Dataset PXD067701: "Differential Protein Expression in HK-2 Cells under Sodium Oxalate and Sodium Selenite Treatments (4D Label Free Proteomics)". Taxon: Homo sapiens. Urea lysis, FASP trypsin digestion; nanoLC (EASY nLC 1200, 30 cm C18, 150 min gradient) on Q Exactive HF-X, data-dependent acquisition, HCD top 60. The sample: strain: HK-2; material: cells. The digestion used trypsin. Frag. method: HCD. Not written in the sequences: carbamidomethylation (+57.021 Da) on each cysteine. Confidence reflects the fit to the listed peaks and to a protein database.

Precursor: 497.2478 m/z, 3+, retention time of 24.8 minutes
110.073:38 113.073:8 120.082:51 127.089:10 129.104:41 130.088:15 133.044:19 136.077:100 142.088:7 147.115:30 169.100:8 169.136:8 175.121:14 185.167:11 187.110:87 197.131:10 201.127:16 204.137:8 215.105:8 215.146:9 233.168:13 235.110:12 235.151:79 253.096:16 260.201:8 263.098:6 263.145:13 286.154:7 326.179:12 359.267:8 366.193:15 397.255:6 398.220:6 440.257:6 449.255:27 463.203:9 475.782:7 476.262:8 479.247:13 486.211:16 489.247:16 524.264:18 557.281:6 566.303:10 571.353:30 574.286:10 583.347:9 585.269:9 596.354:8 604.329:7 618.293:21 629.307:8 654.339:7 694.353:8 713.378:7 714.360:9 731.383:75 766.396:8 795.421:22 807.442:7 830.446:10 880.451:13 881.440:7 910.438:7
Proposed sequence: DVEVHDPDWHLK
Estimated confidence: 0.95
Modifications: none
Molecular formula: C67H96N18O21
Cleavages seen: 8 of 11
Source protein: Neuroblast differentiation-associated protein AHNAK (AHNAK, Q09666)
Taxon: Homo sapiens
Specificity: one end was not made by the enzyme
Annotated peaks: 110.073 (Imm-H); 129.104 (y1-18); 130.088 (y1-17); 147.115 (y1); 187.110 (a2); 215.105 (b2); 260.201 (y2); 397.255 (y3); 398.220 (y6(2+)); 524.264 (y8(2+)); 566.303 (y4-17); 583.347 (y4); 629.307 (y10-18(2+)); 795.421 (y6); 910.438 (y7)